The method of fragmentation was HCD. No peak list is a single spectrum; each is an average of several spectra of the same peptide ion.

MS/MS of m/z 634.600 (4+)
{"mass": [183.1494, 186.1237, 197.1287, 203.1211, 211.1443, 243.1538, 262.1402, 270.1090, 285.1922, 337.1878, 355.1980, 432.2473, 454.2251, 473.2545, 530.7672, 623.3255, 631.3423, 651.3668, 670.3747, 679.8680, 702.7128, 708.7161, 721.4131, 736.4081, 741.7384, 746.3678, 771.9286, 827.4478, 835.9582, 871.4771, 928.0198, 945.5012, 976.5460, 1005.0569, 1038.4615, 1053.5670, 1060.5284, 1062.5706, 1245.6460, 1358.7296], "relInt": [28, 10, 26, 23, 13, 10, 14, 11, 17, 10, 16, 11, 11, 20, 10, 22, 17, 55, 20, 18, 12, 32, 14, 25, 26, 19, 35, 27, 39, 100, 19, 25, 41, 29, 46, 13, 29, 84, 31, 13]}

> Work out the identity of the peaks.
y2 +DK 262.14 | y4 +GI 432.25 | y6 +QA 631.34 | y7 +D 746.37 | y9 +AK 945.50 | y9^2+ 473.25 | y10 +D 1060.53 | y10^2+ 530.77 | y12 +GK 1245.65 | y12^2+ 623.33 | y13 +I 1358.73 | y13^2+ 679.87 | y14^2+ +L 736.41 | y15^2+ +A 771.93 | y16^2+ +Q 835.96 | y17^2+ +A 871.48 | y18^2+ +I 928.02 | y19^2+ +P 976.55 | y19^3+ 651.37 | y20^2+ +G 1005.06 | y20^3+ 670.37 | y21^2+ +N(deam) 1062.57 | y21^3+ 708.72 | y22^3+ +V 741.74 | y16-17^2+ 827.45 | y21-18^2+ 1053.57 | internal PI-28 183.15 | internal GK 186.12 | internal PI 211.14 | internal N(deam)GP 270.11

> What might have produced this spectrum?
AVAAVN(deam)GPIAQALIGKDAKDQAGIDK [0.99]

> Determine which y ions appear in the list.
y2, y4, y6, y7, y9, y10, y12, y13, y14, y15, y16, y17, y18, y19, y20, y21 and y22.